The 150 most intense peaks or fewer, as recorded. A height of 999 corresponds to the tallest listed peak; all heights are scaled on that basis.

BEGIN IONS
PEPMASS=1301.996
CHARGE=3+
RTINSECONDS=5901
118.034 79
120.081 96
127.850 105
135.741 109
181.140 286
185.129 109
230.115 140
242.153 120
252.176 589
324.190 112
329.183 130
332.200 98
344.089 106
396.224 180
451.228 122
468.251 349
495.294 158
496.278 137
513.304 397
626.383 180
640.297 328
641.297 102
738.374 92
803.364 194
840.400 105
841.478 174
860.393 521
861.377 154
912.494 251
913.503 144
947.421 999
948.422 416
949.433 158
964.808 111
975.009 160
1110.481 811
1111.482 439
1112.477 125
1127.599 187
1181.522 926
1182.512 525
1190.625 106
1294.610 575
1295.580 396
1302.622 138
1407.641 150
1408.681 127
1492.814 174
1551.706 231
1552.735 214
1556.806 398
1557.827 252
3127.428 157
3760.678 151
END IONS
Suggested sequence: ALTQVLSQANTGGVQSTLLLNNEGSLLAYSGYGDTDAR[Label:13C(6)]
P(correct): 0.90
Chemical formula: C160[13C]6H269N47O61
Monoisotopic mass: 3902.9593 Da
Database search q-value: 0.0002
Organism: Homo sapiens
Neutral mass: 3902.966 Da
Stretches of unproven order: A1-L2, T3-V5, S7-Q8, A9-T11, G12-L26, G33-D34, T35-D36
Explained peaks:
ion	m/z
y1	181.140
y2	252.176
y4	468.251
y6	640.297
y7	803.364
y8	860.393
y9	947.421
y10	1110.481
y11	1181.522
y12	1294.610
b2	185.129
b5	513.304
b6	626.383
b8	841.478
b11	1127.599
y4-NH3	451.228
b4-H2O	396.224
b5-H2O	495.294
b5-NH3	496.278
int. TQ	230.115
int. TQV	329.183
y6 isotope	641.297
y9 isotope	948.422
y9 2nd isotope	949.433
y10 isotope	1111.482
y10 2nd isotope	1112.477

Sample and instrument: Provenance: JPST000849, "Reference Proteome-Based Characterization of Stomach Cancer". Origin (species): Homo sapiens. Gastric cancer cell lysates mixed with a heavy SILAC-labelled reference proteome, digested, peptides fractionated, and fractions analysed by LC-MS/MS on a Q Exactive. Digested with trypsin. MS/MS on Q Exactive, fragmentation by HCD.